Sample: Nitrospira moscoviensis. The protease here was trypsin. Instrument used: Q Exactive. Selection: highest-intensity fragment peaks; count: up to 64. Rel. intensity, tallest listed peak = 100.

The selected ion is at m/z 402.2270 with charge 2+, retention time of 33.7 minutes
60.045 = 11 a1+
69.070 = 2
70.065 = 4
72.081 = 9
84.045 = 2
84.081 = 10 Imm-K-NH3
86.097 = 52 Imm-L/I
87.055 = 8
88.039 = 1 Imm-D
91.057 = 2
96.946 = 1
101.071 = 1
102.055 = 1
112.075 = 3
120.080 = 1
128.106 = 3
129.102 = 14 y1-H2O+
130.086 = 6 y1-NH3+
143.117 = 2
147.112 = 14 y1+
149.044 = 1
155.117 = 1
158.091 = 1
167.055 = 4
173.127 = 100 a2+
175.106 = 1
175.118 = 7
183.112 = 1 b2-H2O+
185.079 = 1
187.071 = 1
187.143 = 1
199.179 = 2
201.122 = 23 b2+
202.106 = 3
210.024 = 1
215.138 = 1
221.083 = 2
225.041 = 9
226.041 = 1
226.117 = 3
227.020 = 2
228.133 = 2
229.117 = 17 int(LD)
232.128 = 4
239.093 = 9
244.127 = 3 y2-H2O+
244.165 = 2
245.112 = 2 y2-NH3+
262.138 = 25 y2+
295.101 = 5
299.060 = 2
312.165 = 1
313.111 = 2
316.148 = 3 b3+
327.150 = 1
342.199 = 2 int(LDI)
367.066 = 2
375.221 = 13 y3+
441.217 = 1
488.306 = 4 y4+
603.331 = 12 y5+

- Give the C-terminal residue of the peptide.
  Lysine, K.

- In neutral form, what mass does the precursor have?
  From (m/z − 1.00728) × 2 we get 802.439 Da.

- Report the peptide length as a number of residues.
  Length: 7 residues.

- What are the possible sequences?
  SLDIIDK
Certainty: 99%

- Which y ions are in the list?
  y1, y2, y3, y4 and y5.